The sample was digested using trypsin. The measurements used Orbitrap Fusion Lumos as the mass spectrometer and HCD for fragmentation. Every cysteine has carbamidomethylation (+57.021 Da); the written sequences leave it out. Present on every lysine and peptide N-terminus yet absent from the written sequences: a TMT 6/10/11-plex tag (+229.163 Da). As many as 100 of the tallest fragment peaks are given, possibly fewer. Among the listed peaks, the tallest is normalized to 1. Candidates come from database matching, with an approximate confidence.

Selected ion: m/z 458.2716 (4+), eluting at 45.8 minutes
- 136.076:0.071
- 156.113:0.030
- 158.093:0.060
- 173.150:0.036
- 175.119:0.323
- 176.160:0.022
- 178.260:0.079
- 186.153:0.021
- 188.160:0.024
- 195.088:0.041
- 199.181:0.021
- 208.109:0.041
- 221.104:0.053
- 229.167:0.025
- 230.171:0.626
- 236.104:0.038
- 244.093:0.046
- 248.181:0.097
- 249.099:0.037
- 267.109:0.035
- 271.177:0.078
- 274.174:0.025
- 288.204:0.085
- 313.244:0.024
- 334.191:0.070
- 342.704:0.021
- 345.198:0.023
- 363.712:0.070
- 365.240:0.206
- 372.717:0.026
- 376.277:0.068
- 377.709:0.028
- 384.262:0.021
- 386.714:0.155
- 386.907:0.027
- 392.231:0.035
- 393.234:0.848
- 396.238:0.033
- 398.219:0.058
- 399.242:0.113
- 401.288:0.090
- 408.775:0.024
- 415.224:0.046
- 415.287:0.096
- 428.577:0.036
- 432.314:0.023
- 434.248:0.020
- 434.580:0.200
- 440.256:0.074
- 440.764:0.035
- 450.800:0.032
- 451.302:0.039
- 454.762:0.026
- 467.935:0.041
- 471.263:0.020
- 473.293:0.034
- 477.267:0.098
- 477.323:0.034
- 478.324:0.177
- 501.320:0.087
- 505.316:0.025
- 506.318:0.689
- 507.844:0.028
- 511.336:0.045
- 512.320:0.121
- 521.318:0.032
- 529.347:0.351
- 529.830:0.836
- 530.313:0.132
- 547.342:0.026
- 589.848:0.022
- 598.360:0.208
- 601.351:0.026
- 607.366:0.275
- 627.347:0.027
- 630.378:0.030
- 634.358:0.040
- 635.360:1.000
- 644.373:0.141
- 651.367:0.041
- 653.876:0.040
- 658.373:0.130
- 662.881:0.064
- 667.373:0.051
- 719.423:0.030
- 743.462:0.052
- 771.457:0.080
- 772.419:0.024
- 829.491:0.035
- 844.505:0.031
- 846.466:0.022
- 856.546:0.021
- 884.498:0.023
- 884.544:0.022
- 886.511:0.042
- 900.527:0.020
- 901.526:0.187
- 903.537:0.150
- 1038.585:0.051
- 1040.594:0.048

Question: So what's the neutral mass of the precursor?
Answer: Computed: 1829.057 Da. Method: (m/z − 1.00728) × 4.

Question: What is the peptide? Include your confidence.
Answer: YLEHGKDQLLR
Reliability: 99%
Could also be: none found

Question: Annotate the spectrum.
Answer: 635.36 is b(3), 393.23 is b(1), 529.83 is y(7)^2+, 506.32 is b(2), 230.17 is cleaved tag, 529.35 is y(4), 175.12 is y(1), 607.37 is a(3), 598.36 is y(8)^2+, 365.24 is a(1), 434.58 is b(7)^3+, 478.32 is a(2), 386.71 is b(4)^2+, 644.37 is y(5), 530.31 is internal-GKD, 658.37 is internal-GKDQ, 512.32 is y(4)-NH3, 399.24 is y(8)^3+, 477.27 is b(8)^3+, 415.29 is internal-GK, 401.29 is y(3), 501.32 is y(6)^2+, 288.20 is y(2), 271.18 is y(2)-NH3, 136.08 is imm Y, 662.88 is y(9)^2+, 158.09 is y(1)-NH3, 667.37 is internal-HGKD, 415.22 is b(5)^2+, 244.09 is internal-DQ, 511.34 is y(4)-H2O, 651.37 is b(7)^2+, 195.09 is internal-HG, 653.88 is y(9)-H2O^2+, 249.10 is internal-EH-H2O, 267.11 is internal-EH, 473.29 is internal-KD, 396.24 is b(6)^3+, 521.32 is y(7)-NH3^2+, 719.42 is y(10)^2+, 377.71 is b(4)-H2O^2+, 627.35 is y(5)-NH3, 601.35 is internal-KDQ, 772.42 is b(4), 589.85 is y(8)-NH3^2+, 384.26 is y(3)-NH3

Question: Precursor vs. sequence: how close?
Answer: Calculated m/z 458.2714 implies an error of +0.4 ppm.

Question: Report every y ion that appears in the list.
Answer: y1, y2, y3, y4, y5, y6, y7, y8, y9 and y10.

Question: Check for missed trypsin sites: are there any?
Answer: 1, located after K6.

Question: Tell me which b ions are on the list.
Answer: b1, b2, b3, b4, b5, b6, b7 and b8.